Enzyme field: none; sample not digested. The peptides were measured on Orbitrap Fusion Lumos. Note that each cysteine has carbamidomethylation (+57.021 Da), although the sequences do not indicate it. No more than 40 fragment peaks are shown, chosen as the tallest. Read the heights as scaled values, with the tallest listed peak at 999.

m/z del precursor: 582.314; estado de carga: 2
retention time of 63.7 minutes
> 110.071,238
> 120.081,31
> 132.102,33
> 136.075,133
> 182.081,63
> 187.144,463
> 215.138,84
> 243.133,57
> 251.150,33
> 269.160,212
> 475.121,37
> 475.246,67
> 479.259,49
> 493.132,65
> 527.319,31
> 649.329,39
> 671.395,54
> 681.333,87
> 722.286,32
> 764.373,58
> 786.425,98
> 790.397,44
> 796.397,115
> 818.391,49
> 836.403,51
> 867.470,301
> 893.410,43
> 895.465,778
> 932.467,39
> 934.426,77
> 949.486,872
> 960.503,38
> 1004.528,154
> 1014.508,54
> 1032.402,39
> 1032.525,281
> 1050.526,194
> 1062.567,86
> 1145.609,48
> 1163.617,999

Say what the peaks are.
132.10 y1 +L
269.16 y2 +H
671.40 y5 +RFV
786.43 y6 +D
949.49 y7 +Y
475.25 y7(2+)
1062.57 y8 +I
215.14 b2 +TI
649.33 b5 +YDR
796.40 b6 +F
895.47 b7 +V
1032.53 b8 +H
251.15 y2-18
932.47 y7-17
1014.51 b8-18
187.14 a2
867.47 a7
1004.53 a8
1163.62 prec
110.07 imm. H
120.08 imm. F
136.08 imm. Y

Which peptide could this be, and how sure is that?
TIYDRFVHL [0.99]

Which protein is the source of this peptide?
Zinc finger protein 638 (ZNF638, Q14966, Homo sapiens), residues 1005 to 1013.

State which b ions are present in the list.
b2, b5, b6, b7 and b8.

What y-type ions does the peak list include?
y1, y2, y5, y6, y7 and y8.